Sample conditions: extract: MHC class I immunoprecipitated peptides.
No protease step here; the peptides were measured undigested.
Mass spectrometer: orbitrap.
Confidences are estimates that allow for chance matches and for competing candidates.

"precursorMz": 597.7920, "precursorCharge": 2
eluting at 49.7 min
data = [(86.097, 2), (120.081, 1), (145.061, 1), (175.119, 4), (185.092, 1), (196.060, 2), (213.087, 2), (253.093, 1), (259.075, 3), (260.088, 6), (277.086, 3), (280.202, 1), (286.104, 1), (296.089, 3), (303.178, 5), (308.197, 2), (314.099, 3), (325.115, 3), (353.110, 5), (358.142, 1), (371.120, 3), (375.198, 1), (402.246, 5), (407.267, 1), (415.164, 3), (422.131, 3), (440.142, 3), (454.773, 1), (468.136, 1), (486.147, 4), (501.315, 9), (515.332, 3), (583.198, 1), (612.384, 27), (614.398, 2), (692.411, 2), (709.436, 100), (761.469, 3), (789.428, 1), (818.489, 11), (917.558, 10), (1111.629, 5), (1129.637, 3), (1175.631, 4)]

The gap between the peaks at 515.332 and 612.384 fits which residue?
With a residue mass of 97.053, proline (P) matches the gap of 97.052.

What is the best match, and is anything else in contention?
[-17.0265]-QDSGDPPLVQR
Certainty: 99%

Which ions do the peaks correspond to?
709.436: y6; 612.384: y5; 260.088: internal-DSG; 353.110: b4-H2O; 402.246: y3; 303.178: y2; 175.119: y1; 486.147: b5; 296.089: b3-H2O; 314.099: b3; 371.120: b4; 515.332: y4; 308.197: internal-PPL; 692.411: y6-NH3; 213.087: internal-DP; 86.097: Imm-L/I; 407.267: internal-PPLV; 468.136: b5-H2O; 286.104: a3; 185.092: internal-DP-CO; 145.061: internal-SG; 583.198: b6
Probably mixed in: EM[+15.9949]VGFLPKTR (2+), giving 277.086: b2; 501.315: y4; 614.398: y5; 761.469: y6; 818.489: y7; 917.558: y8